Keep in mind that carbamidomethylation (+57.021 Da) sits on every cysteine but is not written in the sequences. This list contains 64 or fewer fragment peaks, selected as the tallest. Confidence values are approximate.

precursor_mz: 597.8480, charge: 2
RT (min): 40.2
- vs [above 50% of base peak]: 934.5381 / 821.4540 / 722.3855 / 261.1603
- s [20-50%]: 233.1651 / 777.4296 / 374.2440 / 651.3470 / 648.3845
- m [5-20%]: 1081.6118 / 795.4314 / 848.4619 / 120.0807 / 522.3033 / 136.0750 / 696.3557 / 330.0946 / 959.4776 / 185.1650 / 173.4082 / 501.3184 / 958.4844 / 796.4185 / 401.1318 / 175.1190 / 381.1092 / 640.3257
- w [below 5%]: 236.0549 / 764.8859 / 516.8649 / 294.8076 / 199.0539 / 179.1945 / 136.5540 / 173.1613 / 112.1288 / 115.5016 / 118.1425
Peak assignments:
120.0807 immonium F
136.0750 immonium Y
175.1190 y1
233.1651 a2
261.1603 b2
374.2440 b3
522.3033 y4
651.3470 y5
722.3855 y6
821.4540 y7
934.5381 y8
1081.6118 y9
Rank 1: IFLVAEALYR, 0.99
Modified residues: none; Molecular formula: C58H91N13O14; Mass error: +0.5 ppm; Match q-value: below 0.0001; Organism: Ferrimicrobium acidiphilum; Neutral mass: 1193.681 Da

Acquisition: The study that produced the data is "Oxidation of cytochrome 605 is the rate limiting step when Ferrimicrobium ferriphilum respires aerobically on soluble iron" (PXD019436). The sample was sourced from Ferrimicrobium acidiphilum DSM 19497. The sample: strain: DSM 19497; material: cells. Digested with trypsin. Fragmentation by HCD; spectra measured on Orbitrap Fusion.